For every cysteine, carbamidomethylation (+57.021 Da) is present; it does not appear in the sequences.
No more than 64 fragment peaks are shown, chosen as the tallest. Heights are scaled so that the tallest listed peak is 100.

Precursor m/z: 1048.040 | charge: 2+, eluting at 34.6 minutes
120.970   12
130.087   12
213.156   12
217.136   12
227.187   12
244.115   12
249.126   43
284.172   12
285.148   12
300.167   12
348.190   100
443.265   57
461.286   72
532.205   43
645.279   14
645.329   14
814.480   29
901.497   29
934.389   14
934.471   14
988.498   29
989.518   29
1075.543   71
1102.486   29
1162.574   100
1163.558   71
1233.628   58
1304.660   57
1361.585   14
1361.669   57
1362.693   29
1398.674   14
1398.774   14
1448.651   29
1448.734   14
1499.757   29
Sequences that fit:
1) TFVLVSSGAASSSSPFFYLK - confident
Calculated mass: 2094.0674 Da
Explained intensity: 53%
Cleavages seen: 10 of 19
Residues the ladder does not order: T1-F2, L4-S6, S14-K20
Explained peaks:
901.497 y7
988.498 y8
1075.543 y9
1162.574 y10
1233.628 y11
1304.660 y12
1361.669 y13
1448.734 y14
249.126 b2
348.190 b3
130.087 y1-NH3
443.265 b4-H2O

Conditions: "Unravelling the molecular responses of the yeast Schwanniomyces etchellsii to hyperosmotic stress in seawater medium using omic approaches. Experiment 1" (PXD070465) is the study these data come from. Recorded for this sample: organism: Schwanniomyces etchellsii; strain: CECT 11406; material: yeast cells. Digest: trypsin. The spectra were recorded on TripleTOF 6600+.